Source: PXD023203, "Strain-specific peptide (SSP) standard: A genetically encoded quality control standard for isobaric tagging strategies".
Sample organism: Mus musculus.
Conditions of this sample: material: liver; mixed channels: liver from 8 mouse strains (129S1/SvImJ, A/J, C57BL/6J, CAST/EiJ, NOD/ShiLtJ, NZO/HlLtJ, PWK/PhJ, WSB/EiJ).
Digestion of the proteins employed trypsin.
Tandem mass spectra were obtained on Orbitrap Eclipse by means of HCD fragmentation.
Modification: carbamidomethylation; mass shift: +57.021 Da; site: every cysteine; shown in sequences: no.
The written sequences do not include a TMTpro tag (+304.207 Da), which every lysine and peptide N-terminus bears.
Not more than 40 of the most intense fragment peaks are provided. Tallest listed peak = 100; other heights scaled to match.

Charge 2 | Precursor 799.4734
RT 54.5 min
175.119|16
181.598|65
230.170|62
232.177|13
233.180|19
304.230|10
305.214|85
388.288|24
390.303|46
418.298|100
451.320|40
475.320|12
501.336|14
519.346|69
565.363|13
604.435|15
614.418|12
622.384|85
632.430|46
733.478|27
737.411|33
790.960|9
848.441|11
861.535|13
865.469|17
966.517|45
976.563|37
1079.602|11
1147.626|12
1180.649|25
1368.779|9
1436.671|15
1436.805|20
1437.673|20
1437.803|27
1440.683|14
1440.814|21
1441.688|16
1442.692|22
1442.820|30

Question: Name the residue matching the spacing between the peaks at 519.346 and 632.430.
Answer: The spacing of 113.084 matches leucine or isoleucine (L/I), whose residue mass is 113.084.

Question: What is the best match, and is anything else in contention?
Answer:
1) LTITQDGNK - 0.99

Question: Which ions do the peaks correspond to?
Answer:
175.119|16 ?
181.598|65 ?
230.170|62 ?
232.177|13 ?
233.180|19 ?
304.230|10 ?
305.214|85 whole tag
388.288|24 ?
390.303|46 a1
418.298|100 b1
451.320|40 y1
475.320|12 ?
501.336|14 b2-H2O
519.346|69 b2
565.363|13 y2
604.435|15 a3
614.418|12 b3-H2O
622.384|85 y3
632.430|46 b3
733.478|27 b4
737.411|33 y4
790.960|9 precursor-NH3²⁺
848.441|11 y5-NH3
861.535|13 b5
865.469|17 y5
966.517|45 y6
976.563|37 b6
1079.602|11 y7
1147.626|12 b8
1180.649|25 y8
1368.779|9 ?
1436.671|15 ?
1436.805|20 ?
1437.673|20 ?
1437.803|27 ?
1440.683|14 ?
1440.814|21 ?
1441.688|16 ?
1442.692|22 ?
1442.820|30 ?

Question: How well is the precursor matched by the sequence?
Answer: From the calculated m/z, 799.4739, an error of -0.6 ppm follows.